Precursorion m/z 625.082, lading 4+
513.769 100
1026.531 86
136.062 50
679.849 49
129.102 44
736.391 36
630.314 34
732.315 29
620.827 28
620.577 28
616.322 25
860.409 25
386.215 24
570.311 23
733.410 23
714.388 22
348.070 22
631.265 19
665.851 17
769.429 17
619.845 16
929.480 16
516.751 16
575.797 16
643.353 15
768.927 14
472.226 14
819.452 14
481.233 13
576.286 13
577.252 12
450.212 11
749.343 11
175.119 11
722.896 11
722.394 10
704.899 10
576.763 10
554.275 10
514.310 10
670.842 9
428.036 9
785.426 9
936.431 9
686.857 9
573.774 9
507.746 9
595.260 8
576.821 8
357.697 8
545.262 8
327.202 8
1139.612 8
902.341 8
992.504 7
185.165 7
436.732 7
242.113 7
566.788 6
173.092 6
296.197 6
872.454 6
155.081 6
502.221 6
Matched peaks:
175.119 → y1
386.215 → y3
514.310 → y4
643.353 → y5
714.388 → y6
357.697 → y6++
785.426 → y7
872.454 → y8
436.732 → y8++
929.480 → y9
1026.531 → y10
513.769 → y10++
1139.612 → y11
570.311 → y11++
619.845 → y12++
704.899 → y14++
733.410 → y15++
768.927 → y16++
819.452 → y17++
502.221 → b4
631.265 → b5
732.315 → b6
860.409 → b7
481.233 → b8++
516.751 → b9++
545.262 → b10++
573.774 → b11++
630.314 → b12++
679.849 → b13++
736.391 → b14++
992.504 → b20++
472.226 → b8-H2O++
507.746 → b9-H2O++
670.842 → b13-H2O++
620.577 → precursor-H2O++++
620.827 → precursor-NH3++++
155.081 → PG internal
173.092 → TA internal
242.113 → PGS internal
327.202 → GGIV internal
769.429 → y16++ 13C
First choice: RSEEETKTAGGIVLPGSAAEKPNR [99%]
Formula: C104H177N33O38
Calculated monoisotopic mass: 2496.2932 Da
Intensity explained: 71%
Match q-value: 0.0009
Order not fixed by the main ion series: R1-E4, P22-N23

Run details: Sample from Pseudomonas aeruginosa PAO1. Experimental condition: strain: PAO1; genotype: overexpression of pfkA-pfkB-pfpC (KKP) from pHERD20T; treatment: L-arabinose induction; medium: LB with ampicillin. Digestion protease: trypsin. The spectra come from Q Exactive HF, and fragmentation was by HCD.